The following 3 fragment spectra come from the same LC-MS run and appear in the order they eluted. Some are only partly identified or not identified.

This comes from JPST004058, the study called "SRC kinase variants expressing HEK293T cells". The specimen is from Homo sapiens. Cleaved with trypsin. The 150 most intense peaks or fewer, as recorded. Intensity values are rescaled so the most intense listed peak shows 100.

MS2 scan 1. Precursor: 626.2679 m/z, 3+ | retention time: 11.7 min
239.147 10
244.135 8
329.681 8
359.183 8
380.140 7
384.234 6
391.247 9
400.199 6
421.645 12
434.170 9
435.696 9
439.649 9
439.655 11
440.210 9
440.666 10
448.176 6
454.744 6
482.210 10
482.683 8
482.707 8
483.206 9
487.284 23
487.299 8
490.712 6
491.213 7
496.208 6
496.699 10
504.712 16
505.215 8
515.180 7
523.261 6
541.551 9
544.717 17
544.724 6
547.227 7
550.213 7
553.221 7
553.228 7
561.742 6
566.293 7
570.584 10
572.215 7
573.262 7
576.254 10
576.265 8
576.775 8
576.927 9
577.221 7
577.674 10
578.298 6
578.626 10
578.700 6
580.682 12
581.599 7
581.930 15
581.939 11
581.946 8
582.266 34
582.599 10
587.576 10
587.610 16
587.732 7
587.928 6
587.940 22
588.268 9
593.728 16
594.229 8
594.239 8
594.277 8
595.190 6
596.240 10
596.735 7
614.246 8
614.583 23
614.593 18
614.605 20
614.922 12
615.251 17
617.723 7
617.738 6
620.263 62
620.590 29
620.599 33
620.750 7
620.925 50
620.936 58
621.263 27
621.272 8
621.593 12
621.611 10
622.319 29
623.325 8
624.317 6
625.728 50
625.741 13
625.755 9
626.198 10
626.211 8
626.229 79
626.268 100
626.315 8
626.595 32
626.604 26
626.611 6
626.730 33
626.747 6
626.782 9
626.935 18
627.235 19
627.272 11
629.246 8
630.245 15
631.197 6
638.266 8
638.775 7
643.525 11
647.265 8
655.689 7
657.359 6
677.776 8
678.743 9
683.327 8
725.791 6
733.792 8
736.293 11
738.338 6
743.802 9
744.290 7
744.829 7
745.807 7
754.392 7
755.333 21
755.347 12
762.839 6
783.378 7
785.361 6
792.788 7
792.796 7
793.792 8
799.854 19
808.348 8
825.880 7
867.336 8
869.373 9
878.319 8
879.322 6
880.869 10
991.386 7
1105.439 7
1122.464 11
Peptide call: QKHEY(+79.97)ELNST(+79.97)PDKK (60%); or QKHEY(+79.97)ELNS(+79.97)TPDKK (30%)
Positional isomers that this scan does not fully resolve.
From protein: Protein TASOR (TASOR, Q9UK61)
Peaks accounted for under the best match: 239.147 is b2-H2O, 439.655 is b6-NH3++, 448.176 is b6++, 487.284 is y4, 496.208 is b7-NH3++, 504.712 is b7++, 505.215 is b7++ isotope, 523.261 is b4, 553.221 is b8-NH3++, 561.742 is b8++, 596.240 is b9-H2O++, 596.735 is b9-NH3++, 620.263 is precursor-H2O+++, 620.599 is precursor-H2O+++ isotope, 620.936 is precursor-H2O+++ 2nd isotope, 621.272 is precursor-H2O+++ 3rd isotope, 626.268 is precursor+++, 626.604 is precursor+++ isotope, 657.359 is y6-H3PO4, 677.776 is y10++, 733.792 is y11-NH3++, 744.290 is b11++, 755.333 is y6, 792.788 is b12-H2O++, 825.880 is y13-H3PO4++, 869.373 is y7, 878.319 is b6-NH3, 879.322 is b6-NH3 isotope, 991.386 is b7-NH3, 1105.439 is b8-NH3, 1122.464 is b8

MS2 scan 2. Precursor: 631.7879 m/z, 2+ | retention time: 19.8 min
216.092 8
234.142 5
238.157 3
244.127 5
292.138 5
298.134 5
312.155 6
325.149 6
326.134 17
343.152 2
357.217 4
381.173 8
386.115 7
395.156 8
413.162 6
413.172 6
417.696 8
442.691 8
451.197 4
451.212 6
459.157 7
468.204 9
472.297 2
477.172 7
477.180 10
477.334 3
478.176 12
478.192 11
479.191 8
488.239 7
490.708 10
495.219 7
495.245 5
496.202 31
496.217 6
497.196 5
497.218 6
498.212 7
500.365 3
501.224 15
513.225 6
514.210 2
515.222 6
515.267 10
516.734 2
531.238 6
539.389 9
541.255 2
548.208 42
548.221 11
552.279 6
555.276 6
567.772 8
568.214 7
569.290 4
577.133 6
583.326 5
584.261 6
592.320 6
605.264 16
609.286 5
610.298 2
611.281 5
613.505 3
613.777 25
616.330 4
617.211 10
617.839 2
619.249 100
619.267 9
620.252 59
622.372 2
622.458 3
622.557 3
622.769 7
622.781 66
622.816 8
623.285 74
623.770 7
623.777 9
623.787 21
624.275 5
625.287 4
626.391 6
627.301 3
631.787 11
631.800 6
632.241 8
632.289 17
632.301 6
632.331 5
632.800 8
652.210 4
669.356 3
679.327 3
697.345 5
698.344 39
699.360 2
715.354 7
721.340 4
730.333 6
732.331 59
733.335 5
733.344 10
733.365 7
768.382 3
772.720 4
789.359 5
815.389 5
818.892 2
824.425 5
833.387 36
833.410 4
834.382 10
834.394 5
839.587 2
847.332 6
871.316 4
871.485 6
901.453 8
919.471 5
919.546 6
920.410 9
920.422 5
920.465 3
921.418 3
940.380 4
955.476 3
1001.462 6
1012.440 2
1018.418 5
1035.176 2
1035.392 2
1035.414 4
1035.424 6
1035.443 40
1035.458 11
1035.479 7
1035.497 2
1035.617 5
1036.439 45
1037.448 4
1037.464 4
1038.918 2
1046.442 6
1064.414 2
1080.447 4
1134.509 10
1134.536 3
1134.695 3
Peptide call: QVDSTLAAY(+79.97)SK (99%)
Bonds covered: 9 of 10
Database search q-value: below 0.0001
From protein: Zinc finger protein 507 (ZNF507, Q8TCN5)
Peaks accounted for: 234.142 is y2, 325.149 is b3-H2O, 326.134 is b3-NH3, 413.162 is b4-NH3, 459.157 is y3-H2O, 477.172 is y3, 513.225 is b5-H2O, 514.210 is b5-NH3, 531.238 is b5, 548.208 is y4, 619.249 is y5, 620.252 is y5 isotope, 622.781 is precursor-H2O++, 623.285 is precursor-NH3++, 623.787 is precursor-NH3++ isotope, 627.301 is b6-NH3, 631.787 is precursor++, 632.289 is precursor++ isotope, 697.345 is b7-H2O, 698.344 is b7-NH3, 715.354 is b7, 732.331 is y6, 733.335 is y6 isotope, 768.382 is b8-H2O, 833.387 is y7, 834.394 is y7 isotope, 920.410 is y8, 921.418 is y8 isotope, 1018.418 is y9-NH3, 1035.443 is y9, 1134.509 is y10

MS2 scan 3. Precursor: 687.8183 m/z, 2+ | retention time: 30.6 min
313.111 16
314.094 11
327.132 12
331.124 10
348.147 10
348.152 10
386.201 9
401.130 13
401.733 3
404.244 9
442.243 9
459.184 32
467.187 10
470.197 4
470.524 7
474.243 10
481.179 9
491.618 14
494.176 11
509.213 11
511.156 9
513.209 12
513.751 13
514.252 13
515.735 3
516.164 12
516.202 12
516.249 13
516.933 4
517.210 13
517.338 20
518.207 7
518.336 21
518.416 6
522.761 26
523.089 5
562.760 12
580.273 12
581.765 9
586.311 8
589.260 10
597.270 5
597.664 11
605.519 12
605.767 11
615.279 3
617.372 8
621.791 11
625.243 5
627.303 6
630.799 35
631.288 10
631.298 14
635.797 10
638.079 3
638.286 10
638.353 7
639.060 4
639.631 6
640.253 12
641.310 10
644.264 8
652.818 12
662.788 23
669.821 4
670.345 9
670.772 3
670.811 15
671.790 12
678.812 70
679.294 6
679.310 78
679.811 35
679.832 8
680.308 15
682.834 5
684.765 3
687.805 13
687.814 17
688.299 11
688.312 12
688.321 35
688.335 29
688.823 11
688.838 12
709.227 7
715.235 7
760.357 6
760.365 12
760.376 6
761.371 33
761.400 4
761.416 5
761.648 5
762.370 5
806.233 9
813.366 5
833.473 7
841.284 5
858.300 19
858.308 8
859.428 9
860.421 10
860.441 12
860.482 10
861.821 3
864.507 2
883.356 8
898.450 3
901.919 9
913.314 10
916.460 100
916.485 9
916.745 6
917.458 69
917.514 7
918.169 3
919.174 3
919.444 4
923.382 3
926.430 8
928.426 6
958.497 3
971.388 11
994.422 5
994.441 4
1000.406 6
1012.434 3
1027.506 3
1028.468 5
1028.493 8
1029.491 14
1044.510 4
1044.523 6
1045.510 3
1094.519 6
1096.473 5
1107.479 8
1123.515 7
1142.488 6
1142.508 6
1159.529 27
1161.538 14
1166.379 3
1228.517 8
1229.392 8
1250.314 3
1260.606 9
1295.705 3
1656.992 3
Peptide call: NTDQGVY(+79.97)LGLSK (99%)
Bonds covered: 9 of 11
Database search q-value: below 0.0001
From protein: Syntaxin-5 (STX5, Q13190)
Peaks accounted for: 313.111 is b3-H2O, 314.094 is b3-NH3, 331.124 is b3, 404.244 is y4, 459.184 is b4, 513.209 is internal GVY(+79.97)L, 513.751 is y9-H2O++, 514.252 is y9-NH3++, 516.202 is b5, 517.338 is y5, 522.761 is y9++, 580.273 is y10++, 597.270 is b6-H2O, 615.279 is b6, 621.791 is y11-H2O++, 630.799 is y11++, 631.298 is y11++ isotope, 678.812 is precursor-H2O++, 679.310 is precursor-NH3++, 679.811 is precursor-NH3++ isotope, 680.308 is precursor-NH3++ 2nd isotope, 687.814 is precursor++, 688.312 is precursor++ isotope, 760.365 is y6, 841.284 is b7-NH3, 858.300 is b7, 859.428 is y7, 898.450 is y8-H2O, 916.460 is y8, 917.458 is y8 isotope, 971.388 is b8, 1027.506 is y9-NH3, 1044.523 is y9, 1142.508 is y10-NH3, 1159.529 is y10, 1228.517 is b11, 1260.606 is y11